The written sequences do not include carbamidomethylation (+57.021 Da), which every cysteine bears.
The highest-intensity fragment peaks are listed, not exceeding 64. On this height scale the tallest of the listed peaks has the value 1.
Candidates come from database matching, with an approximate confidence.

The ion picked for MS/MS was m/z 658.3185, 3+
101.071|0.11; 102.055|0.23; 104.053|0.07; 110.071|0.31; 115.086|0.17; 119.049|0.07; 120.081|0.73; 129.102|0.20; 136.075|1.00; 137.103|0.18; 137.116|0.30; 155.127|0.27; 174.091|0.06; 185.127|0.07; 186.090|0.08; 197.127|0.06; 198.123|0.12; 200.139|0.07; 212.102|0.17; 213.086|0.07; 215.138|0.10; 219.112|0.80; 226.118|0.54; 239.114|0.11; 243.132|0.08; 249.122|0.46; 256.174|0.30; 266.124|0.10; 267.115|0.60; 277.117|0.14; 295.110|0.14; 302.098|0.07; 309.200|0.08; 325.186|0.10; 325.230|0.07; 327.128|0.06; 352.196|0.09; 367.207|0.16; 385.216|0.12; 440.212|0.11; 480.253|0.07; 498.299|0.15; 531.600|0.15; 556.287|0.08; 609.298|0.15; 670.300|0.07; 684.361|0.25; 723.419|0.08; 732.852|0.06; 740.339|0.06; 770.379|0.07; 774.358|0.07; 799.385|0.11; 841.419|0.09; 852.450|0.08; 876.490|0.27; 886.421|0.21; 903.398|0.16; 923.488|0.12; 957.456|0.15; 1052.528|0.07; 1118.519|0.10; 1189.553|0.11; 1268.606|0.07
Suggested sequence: YMLTHQELASDGEIETK(+8)
Est. probability: 0.99
Molecular formula: C78[13C]6H133N19[15N]2O31S
Theoretical neutral mass: 1971.9339 Da
Error: -0.1 ppm
Bond coverage: 12 of 16
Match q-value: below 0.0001
Protein match: Kinesin-like protein KIF23 (KIF23, Q02241)
Position in protein: 858-874
Order taken from the database: Y1-M2, L3-T4, H5-Q6, G12-E13
Annotated peaks: imm Y 136.075 | a2 267.115 | imm H 110.071 | y1-H2O 137.116 | y2 256.174 | y1 155.127 | y6 684.361 | imm E 102.055 | y8 886.421 | y3-H2O 367.207 | b7 903.398 | y9 957.456 | y4 498.299 | b2 295.110 | y3 385.216 | y7 799.385 | imm Q 101.071 | int(LTH) 352.196 | int(DGE) 302.098 | int(LTHQ) 480.253 | imm M 104.053 | y10-H2O 1052.528 | b6 774.358 | y13++ 732.852

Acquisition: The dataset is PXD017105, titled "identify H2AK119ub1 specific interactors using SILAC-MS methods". Origin (species): Homo sapiens. Experimental condition: strain: HEK293T; material: nuclear extract pull-down; extract: mononucleosome pull-down, in-gel digest; bait: H2AK119ub1 mononucleosome and unmodified H2A mononucleosome mixed. Digestion was done with trypsin. Fragmentation was carried out by HCD, with Q Exactive as the instrument.